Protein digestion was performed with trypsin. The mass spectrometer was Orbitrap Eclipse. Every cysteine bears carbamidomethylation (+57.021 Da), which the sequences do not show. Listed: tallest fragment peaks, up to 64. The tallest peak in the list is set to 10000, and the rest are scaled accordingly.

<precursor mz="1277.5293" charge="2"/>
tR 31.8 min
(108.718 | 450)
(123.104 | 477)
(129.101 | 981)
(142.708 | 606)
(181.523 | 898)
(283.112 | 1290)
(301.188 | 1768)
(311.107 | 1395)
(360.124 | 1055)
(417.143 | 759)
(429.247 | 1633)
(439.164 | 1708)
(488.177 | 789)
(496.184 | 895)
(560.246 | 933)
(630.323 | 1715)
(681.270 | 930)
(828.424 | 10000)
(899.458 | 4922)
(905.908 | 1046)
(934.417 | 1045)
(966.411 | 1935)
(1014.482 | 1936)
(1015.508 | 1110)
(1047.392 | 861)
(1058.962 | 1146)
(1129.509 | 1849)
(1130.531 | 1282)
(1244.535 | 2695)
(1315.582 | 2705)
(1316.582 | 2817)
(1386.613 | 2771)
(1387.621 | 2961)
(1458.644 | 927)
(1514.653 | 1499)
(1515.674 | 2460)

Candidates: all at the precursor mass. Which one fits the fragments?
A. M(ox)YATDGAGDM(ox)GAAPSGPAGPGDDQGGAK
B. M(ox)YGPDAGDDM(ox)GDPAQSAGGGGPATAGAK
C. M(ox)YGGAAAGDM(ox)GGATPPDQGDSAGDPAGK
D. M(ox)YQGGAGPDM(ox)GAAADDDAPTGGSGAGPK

Answer D: M(ox)YQGGAGPDM(ox)GAAADDDAPTGGSGAGPK. b and y ions matched: 1 for A, 1 for B, 2 for C and 15 for D.

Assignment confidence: 99%
Peak assignments: 129.10 (y1-H2O), 283.11 (a2), 301.19 (y3), 311.11 (b2), 360.12 (int PDM(ox)), 417.14 (int GPDM(ox)), 429.25 (y5), 439.16 (b3), 496.18 (b4), 560.25 (b6-CH4SO), 630.32 (y8), 681.27 (b7), 828.42 (y10), 899.46 (y11), 1014.48 (y12), 1129.51 (y13), 1244.54 (y14), 1315.58 (y15), 1316.58 (y15+i), 1386.61 (y16), 1387.62 (y16+i), 1514.65 (y18)